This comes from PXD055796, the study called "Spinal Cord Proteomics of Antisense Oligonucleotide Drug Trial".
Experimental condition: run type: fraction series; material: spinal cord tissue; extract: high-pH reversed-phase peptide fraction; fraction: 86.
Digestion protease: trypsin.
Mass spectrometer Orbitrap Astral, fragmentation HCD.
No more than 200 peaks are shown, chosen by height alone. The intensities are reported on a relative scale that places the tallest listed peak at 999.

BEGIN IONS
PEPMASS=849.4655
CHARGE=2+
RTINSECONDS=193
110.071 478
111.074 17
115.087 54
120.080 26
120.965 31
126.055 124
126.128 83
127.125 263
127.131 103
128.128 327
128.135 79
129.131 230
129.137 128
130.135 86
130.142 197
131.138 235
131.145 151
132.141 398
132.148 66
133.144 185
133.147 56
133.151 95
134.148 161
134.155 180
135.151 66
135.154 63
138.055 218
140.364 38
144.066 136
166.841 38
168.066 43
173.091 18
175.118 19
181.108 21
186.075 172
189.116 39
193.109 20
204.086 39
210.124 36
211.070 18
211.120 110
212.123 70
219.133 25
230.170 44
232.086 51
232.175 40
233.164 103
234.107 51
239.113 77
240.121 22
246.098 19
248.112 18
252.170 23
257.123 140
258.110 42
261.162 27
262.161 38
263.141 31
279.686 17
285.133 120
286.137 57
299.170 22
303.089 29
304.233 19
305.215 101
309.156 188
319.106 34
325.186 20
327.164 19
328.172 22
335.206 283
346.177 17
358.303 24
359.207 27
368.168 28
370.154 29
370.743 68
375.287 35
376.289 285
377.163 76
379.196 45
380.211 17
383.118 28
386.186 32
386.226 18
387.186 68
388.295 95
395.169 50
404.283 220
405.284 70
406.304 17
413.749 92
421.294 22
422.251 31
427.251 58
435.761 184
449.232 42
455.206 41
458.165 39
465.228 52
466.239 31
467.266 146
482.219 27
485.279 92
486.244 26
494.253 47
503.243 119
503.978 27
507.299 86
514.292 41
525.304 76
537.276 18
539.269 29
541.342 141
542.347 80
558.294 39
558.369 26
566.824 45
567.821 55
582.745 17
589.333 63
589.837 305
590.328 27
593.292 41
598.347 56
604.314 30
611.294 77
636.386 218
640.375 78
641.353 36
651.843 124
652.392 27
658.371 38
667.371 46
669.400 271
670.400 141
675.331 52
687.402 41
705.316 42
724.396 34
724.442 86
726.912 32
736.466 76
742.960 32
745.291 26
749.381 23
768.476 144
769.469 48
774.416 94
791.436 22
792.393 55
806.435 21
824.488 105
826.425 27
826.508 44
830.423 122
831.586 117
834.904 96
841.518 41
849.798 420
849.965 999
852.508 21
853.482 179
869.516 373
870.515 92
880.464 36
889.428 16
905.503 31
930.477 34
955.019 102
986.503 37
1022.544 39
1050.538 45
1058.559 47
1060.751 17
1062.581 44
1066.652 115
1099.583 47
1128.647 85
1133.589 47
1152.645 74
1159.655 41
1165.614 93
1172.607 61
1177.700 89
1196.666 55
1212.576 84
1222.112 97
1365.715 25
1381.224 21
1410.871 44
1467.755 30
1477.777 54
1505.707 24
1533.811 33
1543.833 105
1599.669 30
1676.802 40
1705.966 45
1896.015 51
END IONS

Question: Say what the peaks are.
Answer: 219.133 y2+ +IS, 604.314 y5+ +THF, 404.283 b1+ +[+304.2071]-V, 541.342 b2+ +H, 669.400 b3+ +Q, 768.476 b4+ +V, 869.516 b5+ +T, 598.347 b8++ +PQT, 589.333 b8-H2O++, 376.289 a1+, 841.518 a5+, 309.156 internal TPQ-H2O, 327.164 internal TPQ, 466.239 internal HQVT, 611.294 internal PQTHF, 110.071 immonium H, 120.080 immonium F, 305.215 intact tag, 126.128 tag reporter, 127.125 tag reporter, 127.131 tag reporter, 128.128 tag reporter, 128.135 tag reporter, 129.131 tag reporter, 129.137 tag reporter, 130.135 tag reporter, 130.142 tag reporter, 131.138 tag reporter, 131.145 tag reporter, 132.141 tag reporter, 132.148 tag reporter, 133.144 tag reporter, 133.147 tag reporter, 133.151 tag reporter, 134.148 tag reporter, 134.155 tag reporter, 135.151 tag reporter, 135.154 tag reporter, 111.074 immonium H isotope, 405.284 b1+ isotope, 542.347 b2+ isotope, 670.400 b3+ isotope, 870.515 b5+ isotope

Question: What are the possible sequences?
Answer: [+304.2071]-VHQVTPQTHFIS
Confidence in the match: 0.85
Not ruled out: none

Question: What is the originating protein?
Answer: PITH domain-containing protein 1 (PITHD1, Q9GZP4), residues 200 to 211.

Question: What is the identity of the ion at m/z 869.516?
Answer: The peak at m/z 869.516 belongs to b5+, i.e. the first 5 residues (VHQVT), charge 1+.